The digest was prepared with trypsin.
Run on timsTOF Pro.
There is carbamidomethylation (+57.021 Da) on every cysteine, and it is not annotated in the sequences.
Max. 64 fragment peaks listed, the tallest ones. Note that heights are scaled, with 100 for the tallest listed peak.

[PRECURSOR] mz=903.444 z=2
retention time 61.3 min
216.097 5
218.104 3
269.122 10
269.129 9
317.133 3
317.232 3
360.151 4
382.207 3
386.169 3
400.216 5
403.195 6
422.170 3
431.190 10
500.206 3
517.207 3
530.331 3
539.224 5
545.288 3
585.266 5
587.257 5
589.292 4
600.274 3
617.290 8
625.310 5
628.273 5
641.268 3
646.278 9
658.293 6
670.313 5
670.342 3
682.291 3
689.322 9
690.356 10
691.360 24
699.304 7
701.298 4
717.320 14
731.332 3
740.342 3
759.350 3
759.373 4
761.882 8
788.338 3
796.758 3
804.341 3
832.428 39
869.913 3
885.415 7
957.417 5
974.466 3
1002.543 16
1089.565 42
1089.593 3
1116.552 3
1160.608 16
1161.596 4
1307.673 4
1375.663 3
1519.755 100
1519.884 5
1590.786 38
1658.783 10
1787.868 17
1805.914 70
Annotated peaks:
y15: 1519.755
y11: 1089.565
y8: 832.428
y16: 1590.786
y12: 1160.608
y10: 1002.543
b7: 717.320
b3-H2O: 269.122
APDF internal: 431.190
y6: 690.356
b6: 646.278
a7: 689.322
PDFASV internal: 617.290
b9-H2O: 885.415
b7-H2O: 699.304
b6-H2O: 628.273
b2: 216.097
b10-NH3: 957.417
y13: 1307.673
b8: 804.341
y11^2+: 545.288
b12: 1116.552
b10: 974.466
y5: 530.331
Likeliest peptide: NTAPDFASVAAACNVAVK
Certainty: 99%
Calculated monoisotopic mass: 1804.8778 Da
Backbone bonds with an ion: 9 of 17
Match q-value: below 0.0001
Neutral mass: 1804.873 Da
Order taken from the database: N1-T2, P4-D5, V9-A10, N14-K18